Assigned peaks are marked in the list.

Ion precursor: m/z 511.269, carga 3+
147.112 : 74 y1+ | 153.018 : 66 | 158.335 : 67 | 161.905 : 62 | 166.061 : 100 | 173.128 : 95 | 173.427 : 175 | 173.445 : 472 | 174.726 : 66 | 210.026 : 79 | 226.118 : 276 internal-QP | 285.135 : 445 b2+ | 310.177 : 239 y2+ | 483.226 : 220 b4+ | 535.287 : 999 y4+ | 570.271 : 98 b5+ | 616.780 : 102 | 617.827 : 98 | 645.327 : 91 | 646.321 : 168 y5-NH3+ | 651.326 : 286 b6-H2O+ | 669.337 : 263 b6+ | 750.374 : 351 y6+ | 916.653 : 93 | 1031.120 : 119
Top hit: FHPTSVLSQPQYK (confidence 0.99)
From protein: 3'-5' RNA helicase YTHDC2 (Ythdc2, B2RR83)

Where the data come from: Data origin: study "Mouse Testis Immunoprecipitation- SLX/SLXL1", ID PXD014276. Sample: Mus musculus. Experimental condition: material: testis lysate; treatment: SLX/SLXL1 antibody immunoprecipitation. The peptides result from digestion with trypsin. The fragments were produced by HCD.